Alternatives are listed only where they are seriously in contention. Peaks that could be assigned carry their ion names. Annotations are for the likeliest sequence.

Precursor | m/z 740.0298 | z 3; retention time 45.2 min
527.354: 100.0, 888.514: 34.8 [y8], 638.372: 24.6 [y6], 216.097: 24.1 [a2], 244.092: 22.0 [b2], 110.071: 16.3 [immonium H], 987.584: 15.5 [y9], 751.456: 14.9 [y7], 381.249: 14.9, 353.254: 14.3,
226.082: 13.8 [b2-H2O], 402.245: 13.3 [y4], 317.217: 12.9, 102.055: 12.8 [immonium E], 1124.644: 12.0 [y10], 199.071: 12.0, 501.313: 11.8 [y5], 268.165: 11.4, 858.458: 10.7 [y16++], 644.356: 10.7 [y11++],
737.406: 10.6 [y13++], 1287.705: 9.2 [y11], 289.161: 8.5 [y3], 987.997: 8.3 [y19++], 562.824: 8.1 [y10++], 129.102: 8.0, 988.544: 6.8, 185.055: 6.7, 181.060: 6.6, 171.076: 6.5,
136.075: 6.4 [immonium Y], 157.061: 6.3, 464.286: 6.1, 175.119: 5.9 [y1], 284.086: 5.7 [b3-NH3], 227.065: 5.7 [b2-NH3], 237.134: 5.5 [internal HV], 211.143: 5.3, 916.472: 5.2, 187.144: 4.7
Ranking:
1. NEGSDGGQSVYHVHLHVLGGR, 99%
Mods: none
Monoisotopic mass: 2217.0675 Da
Share of listed intensity explained: 58%
Source protein: Adenosine 5'-monophosphoramidase HINT1 (HINT1, P49773)
Precursor neutral mass: 2217.068 Da
Residues the ladder does not order: N1-E2, G3-D5, G6-Q8, S9-V10

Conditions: Organism(s): Homo sapiens. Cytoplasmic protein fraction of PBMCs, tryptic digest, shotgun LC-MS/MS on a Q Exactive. Sample conditions: material: peripheral blood mononuclear cells; treatment: inflammatory stimulation plus dexamethasone; extract: cytoplasmic proteins. Fragmentation | HCD.